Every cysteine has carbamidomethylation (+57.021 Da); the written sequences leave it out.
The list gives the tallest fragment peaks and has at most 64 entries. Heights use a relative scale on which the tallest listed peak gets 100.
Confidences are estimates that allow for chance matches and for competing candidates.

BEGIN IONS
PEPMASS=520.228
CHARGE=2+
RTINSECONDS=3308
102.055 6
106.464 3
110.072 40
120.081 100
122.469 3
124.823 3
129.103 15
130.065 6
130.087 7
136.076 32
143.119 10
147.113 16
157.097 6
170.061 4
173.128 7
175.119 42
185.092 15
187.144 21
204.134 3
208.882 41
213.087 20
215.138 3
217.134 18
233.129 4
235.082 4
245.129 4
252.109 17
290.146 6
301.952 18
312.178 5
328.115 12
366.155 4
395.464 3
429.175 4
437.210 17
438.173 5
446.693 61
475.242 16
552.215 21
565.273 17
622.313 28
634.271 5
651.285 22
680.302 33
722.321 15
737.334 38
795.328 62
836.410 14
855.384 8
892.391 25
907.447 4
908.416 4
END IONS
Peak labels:
175.119  y1
290.146  y2
437.210  y3
565.273  y4
680.302  y5
795.328  y6
892.391  y7
446.693  y7^2
245.129  b2
217.134  a2
185.092  internal PD-CO
213.087  internal PD
328.115  internal PDD
120.081  immonium F
Potential peptides: {"FPDDQFDR": "very strong, 99%"}
Molecular formula: C46H62N12O16; Calculated mass: 1038.4407 Da; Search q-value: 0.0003; Neutral mass: 1038.441 Da; Stretches of unproven order: none

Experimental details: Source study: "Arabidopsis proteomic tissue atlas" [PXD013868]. Sample organism: Arabidopsis thaliana. Tissues homogenized, trypsin digested; full proteome fractionated by hydrophilic strong anion exchange (24 fractions), phosphopeptides IMAC-enriched and basic RP fractionated; native SEC (Superose 6, 80 fractions); DDA on Q Exactive HF. Enzymatic digestion was performed using trypsin. Fragment spectra were generated by HCD and measured on Q Exactive HF.